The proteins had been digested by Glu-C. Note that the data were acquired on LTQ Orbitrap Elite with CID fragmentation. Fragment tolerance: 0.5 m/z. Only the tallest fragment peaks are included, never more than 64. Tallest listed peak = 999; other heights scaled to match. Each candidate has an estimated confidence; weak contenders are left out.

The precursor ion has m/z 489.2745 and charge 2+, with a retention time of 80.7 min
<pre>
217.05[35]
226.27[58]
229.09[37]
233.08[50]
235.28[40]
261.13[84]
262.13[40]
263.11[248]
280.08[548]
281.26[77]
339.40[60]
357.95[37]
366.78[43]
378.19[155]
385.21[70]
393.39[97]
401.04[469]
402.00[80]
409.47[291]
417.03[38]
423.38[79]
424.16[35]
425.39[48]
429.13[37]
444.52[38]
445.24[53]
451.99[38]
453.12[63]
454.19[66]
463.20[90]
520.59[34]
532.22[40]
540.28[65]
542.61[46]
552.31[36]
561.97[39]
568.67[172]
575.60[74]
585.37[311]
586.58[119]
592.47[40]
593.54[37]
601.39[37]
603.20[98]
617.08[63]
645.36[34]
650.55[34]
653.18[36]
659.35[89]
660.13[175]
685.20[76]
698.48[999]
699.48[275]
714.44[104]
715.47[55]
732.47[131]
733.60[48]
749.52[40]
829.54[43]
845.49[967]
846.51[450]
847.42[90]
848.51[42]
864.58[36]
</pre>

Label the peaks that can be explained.
229.09 (b2); 263.11 (y2-NH3); 280.08 (y2); 385.21 (b3); 393.39 (y3); 454.19 (b4-H2O); 585.37 (b5); 698.48 (b6); 699.48 (b6 isotope); 732.47 (y6-NH3); 733.60 (y6-NH3 isotope); 749.52 (y6); 845.49 (b7); 846.51 (b7 isotope); 864.58 (y7)

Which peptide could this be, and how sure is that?
IDRSLLFN
Est. probability: 0.99
Competing matches: -

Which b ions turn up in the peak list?
b2, b3, b5, b6 and b7.

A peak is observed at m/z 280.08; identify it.
m/z 280.08 represents y2, namely the last 2 residues (FN), charge 1+.

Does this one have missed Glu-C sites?
None.